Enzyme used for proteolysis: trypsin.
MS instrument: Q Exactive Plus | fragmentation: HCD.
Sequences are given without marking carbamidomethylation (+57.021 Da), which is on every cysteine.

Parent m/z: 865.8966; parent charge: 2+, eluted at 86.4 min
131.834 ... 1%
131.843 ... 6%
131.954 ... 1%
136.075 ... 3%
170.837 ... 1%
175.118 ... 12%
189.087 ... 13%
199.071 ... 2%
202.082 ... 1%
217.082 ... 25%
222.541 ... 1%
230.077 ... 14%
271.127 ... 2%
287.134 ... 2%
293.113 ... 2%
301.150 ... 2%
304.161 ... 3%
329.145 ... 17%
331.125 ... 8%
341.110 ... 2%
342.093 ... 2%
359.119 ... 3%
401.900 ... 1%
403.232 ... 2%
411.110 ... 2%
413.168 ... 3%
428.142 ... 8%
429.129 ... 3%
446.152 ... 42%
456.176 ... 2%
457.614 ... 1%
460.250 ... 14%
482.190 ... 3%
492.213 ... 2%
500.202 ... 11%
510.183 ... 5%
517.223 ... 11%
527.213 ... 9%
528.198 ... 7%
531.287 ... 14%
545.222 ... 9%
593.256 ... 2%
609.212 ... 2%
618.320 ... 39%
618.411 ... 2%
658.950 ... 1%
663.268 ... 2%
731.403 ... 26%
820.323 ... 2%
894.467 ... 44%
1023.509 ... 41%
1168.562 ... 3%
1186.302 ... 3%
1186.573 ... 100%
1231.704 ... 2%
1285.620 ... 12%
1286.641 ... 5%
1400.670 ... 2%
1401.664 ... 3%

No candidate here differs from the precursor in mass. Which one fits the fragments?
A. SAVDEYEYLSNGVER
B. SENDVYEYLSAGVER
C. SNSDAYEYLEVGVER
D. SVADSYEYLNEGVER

Candidate B, SENDVYEYLSAGVER. Matched b and y ions per candidate: 4 for A, 15 for B, 5 for C and 4 for D.

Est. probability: 99%
Ions assigned: imm. Y (136.075); y1 (175.118); a2 (189.087); b2-H2O (199.071); ND-CO internal (202.082); b2 (217.082); ND internal (230.077); y2-NH3 (287.134); YE internal (293.113); y2 (304.161); NDV internal (329.145); b3 (331.125); END-H2O internal (341.110); END internal (359.119); y3 (403.232); b4-H2O (428.142); b4-NH3 (429.129); b4 (446.152); YEY internal (456.176); y4 (460.250); a5 (517.223); b5-H2O (527.213); b5-NH3 (528.198); y5 (531.287); b5 (545.222); y6 (618.320); y7 (731.403); y8 (894.467); y9 (1023.509); y10-H2O (1168.562); y10 (1186.573); y12 (1400.670); y12 isotope (1401.664)